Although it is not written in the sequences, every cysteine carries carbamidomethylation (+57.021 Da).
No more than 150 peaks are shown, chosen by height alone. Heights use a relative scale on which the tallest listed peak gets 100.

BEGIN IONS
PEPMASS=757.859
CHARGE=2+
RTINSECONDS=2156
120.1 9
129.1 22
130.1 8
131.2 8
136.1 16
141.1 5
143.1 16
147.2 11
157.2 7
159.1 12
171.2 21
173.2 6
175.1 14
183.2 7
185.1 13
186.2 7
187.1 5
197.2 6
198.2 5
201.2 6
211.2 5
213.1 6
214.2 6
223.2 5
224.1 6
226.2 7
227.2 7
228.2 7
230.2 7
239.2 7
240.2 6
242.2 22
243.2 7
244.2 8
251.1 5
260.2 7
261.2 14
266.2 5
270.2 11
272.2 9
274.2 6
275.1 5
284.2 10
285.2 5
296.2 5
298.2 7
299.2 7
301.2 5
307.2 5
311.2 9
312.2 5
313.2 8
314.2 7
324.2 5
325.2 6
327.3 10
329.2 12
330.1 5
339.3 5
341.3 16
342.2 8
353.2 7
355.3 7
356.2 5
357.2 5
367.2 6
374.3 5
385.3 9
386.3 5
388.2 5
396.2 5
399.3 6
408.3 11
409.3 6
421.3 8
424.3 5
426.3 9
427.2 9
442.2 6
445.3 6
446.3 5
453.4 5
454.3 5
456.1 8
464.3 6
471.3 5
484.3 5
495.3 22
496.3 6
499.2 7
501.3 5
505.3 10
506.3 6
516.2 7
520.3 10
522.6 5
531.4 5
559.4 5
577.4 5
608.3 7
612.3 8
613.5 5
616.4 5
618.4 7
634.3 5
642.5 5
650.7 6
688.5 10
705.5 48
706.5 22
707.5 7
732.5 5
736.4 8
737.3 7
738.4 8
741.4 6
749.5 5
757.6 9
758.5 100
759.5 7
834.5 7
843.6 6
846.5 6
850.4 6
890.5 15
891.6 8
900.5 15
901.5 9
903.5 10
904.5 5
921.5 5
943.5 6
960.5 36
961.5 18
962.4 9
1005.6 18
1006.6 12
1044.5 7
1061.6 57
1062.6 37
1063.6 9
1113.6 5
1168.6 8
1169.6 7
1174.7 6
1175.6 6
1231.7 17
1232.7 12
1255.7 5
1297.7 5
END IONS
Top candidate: GTTSYDGQPLSFNK (99%)
Mods: none | Bonds covered: 11 of 13 | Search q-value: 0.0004 | Source protein: Thioredoxin domain-containing protein (A0A913YMQ9) | Position in protein: 256-269 | Protein's organism: Exaiptasia diaphana | Observed mass: 1513.703 Da | Stretches of unproven order: G1-T2, G7-Q8
Annotated peaks:
  147.2 y1
  261.2 y2
  408.3 y3
  495.3 y4
  608.3 y5
  705.5 y6
  890.5 y8
  1005.6 y9
  1168.6 y10
  1255.7 y11
  159.1 b2
  260.2 b3
  129.1 y1-H2O
  244.2 y2-NH3
  141.1 b2-H2O
  242.2 b3-H2O
  329.2 b4-H2O
  131.2 a2
  120.1 immonium F
  136.1 immonium Y
  496.3 y4 iso1
  706.5 y6 iso1
  891.6 y8 iso1
  1006.6 y9 iso1

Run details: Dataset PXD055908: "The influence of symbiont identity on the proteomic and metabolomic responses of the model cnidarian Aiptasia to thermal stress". Taxonomy: Exaiptasia diaphana. Proteins were cut into peptides with trypsin. Fragmentation was carried out by HCD, with Orbitrap Fusion Lumos as the instrument. The fragment scans are low resolution (about ±0.5 m/z).